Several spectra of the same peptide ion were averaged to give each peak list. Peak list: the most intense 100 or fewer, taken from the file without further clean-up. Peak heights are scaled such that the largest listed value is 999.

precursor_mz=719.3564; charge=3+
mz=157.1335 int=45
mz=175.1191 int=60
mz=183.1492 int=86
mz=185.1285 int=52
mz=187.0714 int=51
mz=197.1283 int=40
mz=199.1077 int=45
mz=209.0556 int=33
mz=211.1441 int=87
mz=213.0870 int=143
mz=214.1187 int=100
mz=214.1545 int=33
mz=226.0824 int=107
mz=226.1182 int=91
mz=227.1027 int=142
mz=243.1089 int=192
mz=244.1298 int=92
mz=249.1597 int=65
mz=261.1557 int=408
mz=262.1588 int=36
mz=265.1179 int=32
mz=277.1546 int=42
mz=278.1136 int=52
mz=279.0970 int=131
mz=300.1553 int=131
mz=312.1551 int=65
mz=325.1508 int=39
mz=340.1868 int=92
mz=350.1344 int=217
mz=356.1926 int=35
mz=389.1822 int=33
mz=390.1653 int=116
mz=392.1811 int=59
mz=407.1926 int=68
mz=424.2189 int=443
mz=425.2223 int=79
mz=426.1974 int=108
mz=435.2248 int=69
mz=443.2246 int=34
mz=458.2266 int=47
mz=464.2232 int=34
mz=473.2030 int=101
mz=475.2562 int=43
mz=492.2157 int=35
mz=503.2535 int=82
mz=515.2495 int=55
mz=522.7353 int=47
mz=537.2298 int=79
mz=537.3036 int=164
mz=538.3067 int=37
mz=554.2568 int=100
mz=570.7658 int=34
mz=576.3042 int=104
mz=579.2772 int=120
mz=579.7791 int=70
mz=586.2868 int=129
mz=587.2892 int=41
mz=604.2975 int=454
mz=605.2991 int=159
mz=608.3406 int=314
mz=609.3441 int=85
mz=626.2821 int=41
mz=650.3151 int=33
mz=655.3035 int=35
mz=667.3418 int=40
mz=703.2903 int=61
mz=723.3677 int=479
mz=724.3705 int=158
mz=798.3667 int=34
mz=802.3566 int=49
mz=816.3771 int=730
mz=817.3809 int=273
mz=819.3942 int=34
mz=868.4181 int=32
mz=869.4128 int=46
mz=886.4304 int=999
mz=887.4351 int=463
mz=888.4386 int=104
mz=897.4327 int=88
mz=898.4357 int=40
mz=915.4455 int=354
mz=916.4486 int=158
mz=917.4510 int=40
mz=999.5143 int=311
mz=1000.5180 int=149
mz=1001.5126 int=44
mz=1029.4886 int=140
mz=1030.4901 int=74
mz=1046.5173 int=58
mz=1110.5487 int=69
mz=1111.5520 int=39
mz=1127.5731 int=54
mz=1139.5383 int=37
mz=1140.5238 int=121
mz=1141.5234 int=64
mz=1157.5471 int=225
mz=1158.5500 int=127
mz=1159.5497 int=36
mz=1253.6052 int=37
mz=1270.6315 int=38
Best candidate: LPEYTPDVNQLYDALYNK
Est. probability: 0.90
Other contenders: PLEYTPDVNQLYDALYNK (0.05)
Two adjacent residues could be the other way round.
Mods: none | Elemental formula: C99H146N22O32 | Calculated mass: 2155.0474 Da | Protein: Glycerophosphodiester phosphodiesterase, periplasmic (glpQ, P09394) | Order not shown by the fragments: L1-P2, P6-D7, N17-K18
Interpreted peaks, assuming the first: 886.4304 y7, 816.3771 b7, 723.3677 y6, 887.4351 y7 M+1, 604.2975 b5, 424.2189 y3, 261.1557 y2, 915.4455 b8, 608.3406 y5, 999.5143 y8, 817.3809 b7 M+1, 1157.5471 b10, 350.1344 int. YDA, 243.1089 int. NQ, 537.3036 y4, 605.2991 b5 M+1, 916.4486 b8 M+1, 724.3705 y6 M+1, 1000.5180 y8 M+1, 213.0870 int. PD, 227.1027 int. PE, 1029.4886 b9, 300.1553 int. DAL, 279.0970 int. YD, 586.2868 b5-H2O, 1158.5500 b10 M+1, 1140.5238 b10-NH3, 390.1653 int. PEY, 426.1974 int. PDVN, 888.4386 y7 M+2, 576.3042 a5, 554.2568 int. PDVNQ, 214.1187 int. VN, 244.1298 y2-NH3, 340.1868 b3, 897.4327 b8-H2O, 211.1441 b2, 183.1492 a2, 609.3441 y5 M+1, 503.2535 b4, 425.2223 y3 M+1, 1030.4901 b9 M+1, 1110.5487 y9-NH3, 407.1926 y3-NH3, 249.1597 int. LY-CO, 312.1551 int. PDV, 1141.5234 b10-NH3 M+1, 703.2903 int. PEYTPD, 392.1811 int. LYD, 1127.5731 y9, 185.1285 int. AL, 278.1136 int. YN, 187.0714 int. DA, 199.1077 int. TP, 157.1335 int. AL-CO, 1001.5126 y8 M+2, 475.2562 a4, 277.1546 int. LY, 587.2892 b5-H2O M+1, 667.3418 int. PDVNQL, 898.4357 b8-H2O M+1, 917.4510 b8 M+2, 1111.5520 y9-NH3 M+1, 1270.6315 b11, 1139.5383 b10-H2O, 538.3067 y4 M+1, 1253.6052 b11-NH3, 262.1588 y2 M+1, 1159.5497 b10 M+2, 356.1926 int. NQL, 798.3667 b7-H2O, 265.1179 int. YT, 868.4181 y7-H2O

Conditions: The sample under study is from Escherichia coli. Fragment ions were generated by HCD.